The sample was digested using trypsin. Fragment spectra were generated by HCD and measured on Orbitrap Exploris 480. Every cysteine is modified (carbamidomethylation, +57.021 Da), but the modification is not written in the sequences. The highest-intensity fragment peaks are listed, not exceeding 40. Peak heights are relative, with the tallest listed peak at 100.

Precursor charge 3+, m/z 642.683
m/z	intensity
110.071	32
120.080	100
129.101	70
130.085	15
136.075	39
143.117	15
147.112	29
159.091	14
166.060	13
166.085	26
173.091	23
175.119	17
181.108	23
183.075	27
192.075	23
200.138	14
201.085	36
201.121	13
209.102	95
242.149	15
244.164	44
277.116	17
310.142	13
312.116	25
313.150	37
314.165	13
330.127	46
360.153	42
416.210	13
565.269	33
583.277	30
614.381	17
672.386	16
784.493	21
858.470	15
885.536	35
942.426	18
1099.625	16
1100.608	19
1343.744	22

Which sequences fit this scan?
AHTTATPFDVTGLKELPK
ID confidence: secure, 99%
Next best: none

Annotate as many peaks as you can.
- imm H, 110.07
- imm F, 120.08
- y1-H2O, 129.10
- y1-NH3, 130.09
- y1, 147.11
- internal TA, 173.09
- a2, 181.11
- internal VT, 201.12
- b2, 209.10
- y2, 244.16
- internal PFD, 360.15
- b6-H2O, 565.27
- b6, 583.28
- y5, 614.38
- y12++, 672.39
- y7, 784.49
- y8, 885.54
- b9, 942.43
- y10, 1099.63
- y12, 1343.74

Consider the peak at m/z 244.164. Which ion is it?
Ion y2 is the peak at m/z 244.164: the last 2 residues (PK), charge 1+.